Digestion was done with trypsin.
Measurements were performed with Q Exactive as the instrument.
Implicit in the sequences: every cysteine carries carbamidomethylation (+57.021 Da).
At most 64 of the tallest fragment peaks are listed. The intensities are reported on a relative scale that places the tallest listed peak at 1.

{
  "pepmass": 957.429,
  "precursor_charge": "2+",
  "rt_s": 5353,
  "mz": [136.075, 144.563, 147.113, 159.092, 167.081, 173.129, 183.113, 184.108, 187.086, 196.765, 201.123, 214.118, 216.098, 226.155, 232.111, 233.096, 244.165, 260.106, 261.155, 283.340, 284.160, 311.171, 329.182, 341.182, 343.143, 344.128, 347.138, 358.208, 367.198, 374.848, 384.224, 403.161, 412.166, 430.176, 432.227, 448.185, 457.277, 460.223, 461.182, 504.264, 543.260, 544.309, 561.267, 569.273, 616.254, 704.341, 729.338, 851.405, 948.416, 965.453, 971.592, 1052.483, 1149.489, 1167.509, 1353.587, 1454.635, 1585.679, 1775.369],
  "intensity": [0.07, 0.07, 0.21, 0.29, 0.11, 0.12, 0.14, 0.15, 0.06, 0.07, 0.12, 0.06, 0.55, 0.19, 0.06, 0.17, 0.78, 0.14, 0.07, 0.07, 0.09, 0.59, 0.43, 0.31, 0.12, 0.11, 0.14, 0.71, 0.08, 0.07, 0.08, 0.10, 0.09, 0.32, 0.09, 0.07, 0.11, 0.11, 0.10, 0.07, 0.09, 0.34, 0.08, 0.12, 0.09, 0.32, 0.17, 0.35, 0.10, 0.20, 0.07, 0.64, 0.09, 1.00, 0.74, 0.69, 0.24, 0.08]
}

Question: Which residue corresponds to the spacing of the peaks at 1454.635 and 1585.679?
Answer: The gap comes to 131.044. The residue that fits is methionine (M), residue mass 131.040.

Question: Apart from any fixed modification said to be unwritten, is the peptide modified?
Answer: No, there is none to report.

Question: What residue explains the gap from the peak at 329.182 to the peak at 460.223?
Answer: A residue mass of 131.040, that of methionine (M), matches the observed gap of 131.041.

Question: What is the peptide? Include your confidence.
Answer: ISQMTWDSNFCSVNPK
ID confidence: 99%

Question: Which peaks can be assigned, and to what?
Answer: y1 at 147.113 | imm(W) at 159.092 | a2 at 173.129 | b2-H2O at 183.113 | b2 at 201.123 | int. VN at 214.118 | int. SQ at 216.098 | y2-H2O at 226.155 | int. QM-CO at 232.111 | int. MT at 233.096 | y2 at 244.165 | int. QM at 260.106 | b3-H2O at 311.171 | b3 at 329.182 | y3-NH3 at 341.182 | int. SQM at 347.138 | y3 at 358.208 | int. TWD at 403.161 | a4 at 432.227 | int. SQMT at 448.185 | y4 at 457.277 | b4 at 460.223 | int. CSVN at 461.182 | b5-H2O at 543.260 | y5 at 544.309 | b5 at 561.267 | y6 at 704.341 | b6-H2O at 729.338 | y7 at 851.405 | prec-H2O++ at 948.416 | y8 at 965.453 | y9 at 1052.483 | y10-H2O at 1149.489 | y10 at 1167.509 | y11 at 1353.587 | y12 at 1454.635 | y13 at 1585.679

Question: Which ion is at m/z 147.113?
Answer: m/z 147.113 = y1; the last residue (K), charge 1+.

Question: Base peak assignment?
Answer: The ion y10 gives the peak at m/z 1167.509; it corresponds to the last 10 residues (DSNFCSVNPK), charge 1+.

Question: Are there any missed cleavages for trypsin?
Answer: No, none.

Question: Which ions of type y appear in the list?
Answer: y1, y2, y3, y4, y5, y6, y7, y8, y9, y10, y11, y12 and y13.